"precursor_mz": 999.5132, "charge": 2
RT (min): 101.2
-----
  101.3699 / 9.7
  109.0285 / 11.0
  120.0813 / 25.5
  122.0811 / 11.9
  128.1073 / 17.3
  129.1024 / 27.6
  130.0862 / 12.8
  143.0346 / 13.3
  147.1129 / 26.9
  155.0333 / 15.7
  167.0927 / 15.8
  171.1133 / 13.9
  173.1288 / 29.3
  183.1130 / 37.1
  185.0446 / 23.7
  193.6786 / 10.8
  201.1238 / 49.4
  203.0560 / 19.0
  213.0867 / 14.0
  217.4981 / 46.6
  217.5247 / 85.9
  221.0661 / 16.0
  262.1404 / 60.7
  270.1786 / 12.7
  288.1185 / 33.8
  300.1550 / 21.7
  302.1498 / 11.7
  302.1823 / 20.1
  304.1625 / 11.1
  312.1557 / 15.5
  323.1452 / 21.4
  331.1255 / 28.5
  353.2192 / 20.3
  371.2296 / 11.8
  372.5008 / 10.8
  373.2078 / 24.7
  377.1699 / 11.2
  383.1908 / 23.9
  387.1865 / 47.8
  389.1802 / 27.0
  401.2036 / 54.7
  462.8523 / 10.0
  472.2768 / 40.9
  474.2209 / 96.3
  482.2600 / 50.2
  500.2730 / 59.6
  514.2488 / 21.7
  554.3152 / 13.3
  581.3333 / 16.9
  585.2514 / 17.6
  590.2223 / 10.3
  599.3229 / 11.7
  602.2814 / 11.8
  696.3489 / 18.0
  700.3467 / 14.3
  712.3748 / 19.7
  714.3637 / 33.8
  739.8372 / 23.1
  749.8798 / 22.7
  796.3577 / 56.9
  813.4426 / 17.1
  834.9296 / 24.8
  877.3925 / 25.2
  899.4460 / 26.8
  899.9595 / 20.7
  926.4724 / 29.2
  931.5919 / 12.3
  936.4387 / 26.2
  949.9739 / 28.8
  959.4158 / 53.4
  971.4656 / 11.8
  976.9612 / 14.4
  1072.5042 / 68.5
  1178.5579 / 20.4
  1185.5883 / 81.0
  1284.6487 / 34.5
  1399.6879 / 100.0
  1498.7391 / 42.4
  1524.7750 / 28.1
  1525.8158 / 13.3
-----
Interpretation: VTEGLVDVILYH[Carbamidomethyl]QPDDK
Assignment confidence: 0.90
Modified residues: carbamidomethylation on H12; Elemental formula: C89H140N22O30; Intensity explained: 64%; Cleavages seen: 16 of 16; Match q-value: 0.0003; Organism: Homo sapiens; Measured neutral mass: 1997.012 Da; Residues the ladder does not order: none
Fragment matches:
m/z 129.1024: y_1-H2O
m/z 130.0862: y_1-NH3
m/z 147.1129: y_1
m/z 171.1133: internal GL
m/z 173.1288: a_2
m/z 183.1130: b_2-H2O
m/z 201.1238: b_2
m/z 213.0867: internal PD
m/z 262.1404: y_2
m/z 270.1786: internal GLV
m/z 288.1185: internal TEG
m/z 300.1550: internal EGL
m/z 312.1557: b_3-H2O
m/z 323.1452: internal H[Carbamidomethyl]Q
m/z 377.1699: y_3
m/z 387.1865: b_4
m/z 401.2036: internal TEGL
m/z 472.2768: a_5
m/z 474.2209: y_4
m/z 482.2600: b_5-H2O
m/z 500.2730: b_5
m/z 581.3333: b_6-H2O
m/z 585.2514: y_5-NH3
m/z 602.2814: y_5
m/z 696.3489: b_7-H2O
m/z 700.3467: y_11²⁺
m/z 714.3637: b_7
m/z 749.8798: y_12²⁺
m/z 796.3577: y_6
m/z 813.4426: b_8
m/z 834.9296: y_14²⁺
m/z 899.4460: y_15²⁺
m/z 926.4724: b_16²⁺
m/z 949.9739: y_16²⁺
m/z 959.4158: y_7
m/z 1072.5042: y_8
m/z 1185.5883: y_9
m/z 1284.6487: y_10
m/z 1399.6879: y_11
m/z 1498.7391: y_12

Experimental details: The sample under study is from Homo sapiens. Sample details: material: CD4+ T helper cells (TH0 culture); treatment: UV crosslinking; extract: oligo-dT RNA interactome capture eluate, RNase treated. enzyme=trypsin. Fragmentation by HCD; spectra measured on Q Exactive HF.